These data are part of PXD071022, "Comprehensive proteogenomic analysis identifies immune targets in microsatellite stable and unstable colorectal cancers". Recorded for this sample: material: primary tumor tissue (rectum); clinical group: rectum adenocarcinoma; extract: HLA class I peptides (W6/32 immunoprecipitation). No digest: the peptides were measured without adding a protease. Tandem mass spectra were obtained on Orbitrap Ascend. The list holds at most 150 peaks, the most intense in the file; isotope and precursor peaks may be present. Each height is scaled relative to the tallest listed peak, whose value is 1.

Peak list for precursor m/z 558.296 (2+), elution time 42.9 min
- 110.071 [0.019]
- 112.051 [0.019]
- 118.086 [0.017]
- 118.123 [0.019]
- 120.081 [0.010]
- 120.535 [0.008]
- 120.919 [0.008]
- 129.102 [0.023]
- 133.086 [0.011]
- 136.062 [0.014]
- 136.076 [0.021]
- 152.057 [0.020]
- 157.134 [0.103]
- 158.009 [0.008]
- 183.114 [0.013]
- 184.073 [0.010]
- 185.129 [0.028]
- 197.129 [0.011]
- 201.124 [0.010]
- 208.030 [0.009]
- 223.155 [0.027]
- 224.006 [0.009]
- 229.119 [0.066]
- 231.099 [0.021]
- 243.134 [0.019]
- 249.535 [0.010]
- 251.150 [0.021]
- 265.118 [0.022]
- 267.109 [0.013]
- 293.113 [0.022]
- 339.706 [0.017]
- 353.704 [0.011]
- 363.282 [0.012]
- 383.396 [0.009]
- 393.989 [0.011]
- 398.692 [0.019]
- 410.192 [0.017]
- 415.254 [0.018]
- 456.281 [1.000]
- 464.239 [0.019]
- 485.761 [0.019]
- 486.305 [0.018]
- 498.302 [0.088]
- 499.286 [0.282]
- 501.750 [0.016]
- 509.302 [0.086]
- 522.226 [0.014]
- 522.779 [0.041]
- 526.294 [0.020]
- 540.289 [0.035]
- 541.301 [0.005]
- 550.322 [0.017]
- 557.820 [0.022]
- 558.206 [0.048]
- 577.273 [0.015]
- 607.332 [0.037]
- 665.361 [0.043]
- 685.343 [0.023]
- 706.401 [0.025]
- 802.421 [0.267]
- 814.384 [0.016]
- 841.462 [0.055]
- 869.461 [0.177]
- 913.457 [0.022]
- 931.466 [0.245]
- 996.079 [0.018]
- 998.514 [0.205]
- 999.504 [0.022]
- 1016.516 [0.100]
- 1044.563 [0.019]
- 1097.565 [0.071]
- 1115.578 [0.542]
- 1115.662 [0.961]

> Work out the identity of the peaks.
y1 +V 118.086 | y3 +YE 410.192 | y5 +RV 665.361 | y6 +H 802.421 | y7 +E 931.466 | y8++ +L 522.779 | b2 +AL 185.129 | b5 +EHR 607.332 | b6 +V 706.401 | b6++ 353.704 | b7 +Y 869.461 | b8 +E 998.514 | y2-H2O 229.119 | y7-H2O 913.457 | a2 157.134 | precursor 1115.578 | immonium H 110.071 | immonium Y 136.076

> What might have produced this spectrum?
ALEHRVYEV
Reliability: 0.99